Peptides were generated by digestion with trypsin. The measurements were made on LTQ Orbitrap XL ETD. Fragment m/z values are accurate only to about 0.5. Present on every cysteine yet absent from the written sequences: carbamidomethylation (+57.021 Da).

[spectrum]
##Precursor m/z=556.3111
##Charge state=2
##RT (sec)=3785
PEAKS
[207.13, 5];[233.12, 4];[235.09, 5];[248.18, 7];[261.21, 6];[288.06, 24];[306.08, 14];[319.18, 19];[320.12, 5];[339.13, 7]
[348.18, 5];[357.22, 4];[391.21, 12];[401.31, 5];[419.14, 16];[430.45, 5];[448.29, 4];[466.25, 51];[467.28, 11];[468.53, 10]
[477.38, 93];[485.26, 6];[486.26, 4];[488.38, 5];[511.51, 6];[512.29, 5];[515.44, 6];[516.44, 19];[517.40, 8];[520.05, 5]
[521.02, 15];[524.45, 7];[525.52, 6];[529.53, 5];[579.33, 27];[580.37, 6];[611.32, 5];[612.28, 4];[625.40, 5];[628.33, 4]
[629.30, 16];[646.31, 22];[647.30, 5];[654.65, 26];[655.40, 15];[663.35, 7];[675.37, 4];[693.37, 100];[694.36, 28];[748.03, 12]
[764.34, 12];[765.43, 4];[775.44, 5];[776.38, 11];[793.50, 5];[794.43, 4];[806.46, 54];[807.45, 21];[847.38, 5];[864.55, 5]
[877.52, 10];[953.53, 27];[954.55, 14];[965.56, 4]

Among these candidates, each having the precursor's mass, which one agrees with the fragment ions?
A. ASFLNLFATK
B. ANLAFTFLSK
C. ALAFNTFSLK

Candidate A: ASFLNLFATK.

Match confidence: high, 99%
Labelled peaks:
y2	248.18
y3	319.18
y4	466.25
y5	579.33
y6	693.37
y7	806.46
y8	953.53
y8 2+	477.38
y9 2+	521.02
b3	306.08
b4	419.14
b6	646.31
b7	793.50
b8	864.55
b9	965.56
y4-H2O	448.29
y6-H2O	675.37
b3-H2O	288.06
b4-H2O	401.31
b6-H2O	628.33
b6-NH3	629.30
b7-H2O	775.44
b7-NH3	776.38
b8-NH3	847.38
a4	391.21
y4 isotope	467.28
y5 isotope	580.37
b6 isotope	647.30
y6 isotope	694.36
y7 isotope	807.45
y8 isotope	954.55